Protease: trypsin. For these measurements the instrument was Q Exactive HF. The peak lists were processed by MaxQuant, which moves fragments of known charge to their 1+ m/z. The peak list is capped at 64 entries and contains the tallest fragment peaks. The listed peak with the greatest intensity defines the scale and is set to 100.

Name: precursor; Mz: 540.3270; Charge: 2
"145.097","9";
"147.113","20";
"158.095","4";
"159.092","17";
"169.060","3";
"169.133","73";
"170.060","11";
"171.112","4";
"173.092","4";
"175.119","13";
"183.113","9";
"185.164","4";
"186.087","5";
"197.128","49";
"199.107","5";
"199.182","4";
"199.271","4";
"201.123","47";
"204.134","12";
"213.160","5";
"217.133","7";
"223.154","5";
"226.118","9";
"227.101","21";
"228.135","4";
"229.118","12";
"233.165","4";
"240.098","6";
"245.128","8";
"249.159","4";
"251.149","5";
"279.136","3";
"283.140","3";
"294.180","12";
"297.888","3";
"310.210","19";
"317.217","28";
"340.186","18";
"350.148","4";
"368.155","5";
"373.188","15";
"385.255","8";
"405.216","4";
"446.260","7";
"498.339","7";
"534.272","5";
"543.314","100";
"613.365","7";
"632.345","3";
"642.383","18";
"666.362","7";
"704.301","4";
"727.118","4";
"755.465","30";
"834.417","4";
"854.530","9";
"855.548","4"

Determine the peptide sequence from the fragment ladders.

A neutral mass of 1078.639 Da follows from the precursor at m/z 540.3270 with charge 2+.

y series read C-terminus first; origin at water plus a proton (19.018):
y1 147.113: +128.095 = K
y2 204.134: +57.021 = G
y3 317.217: +113.083 = L/I
y4 446.260: +129.043 = E
y5 543.314: +97.054 = P
y6 642.383: +99.069 = V
y7 755.465: +113.082 = L/I
y8 854.530: +99.065 = V
Delta (MH+ - last y): 225.12 = possibly P + Q (order not shown)

Partial sequence: [225.12]VLVPELGK. L stands for leucine or isoleucine, which have the same mass.

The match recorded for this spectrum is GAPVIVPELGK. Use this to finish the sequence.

225.12 = GAP (calculated 225.111)
The peptide's calculated mass is 1078.639 Da.

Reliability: 99%
Fragment matches: 147.113 y1 +K | 204.134 y2 +G | 317.217 y3 +L | 446.260 y4 +E | 543.314 y5 +P | 642.383 y6 +V | 755.465 y7 +I | 854.530 y8 +V | 226.118 b3 +GAP | 310.210 int PVI | 340.186 int PEL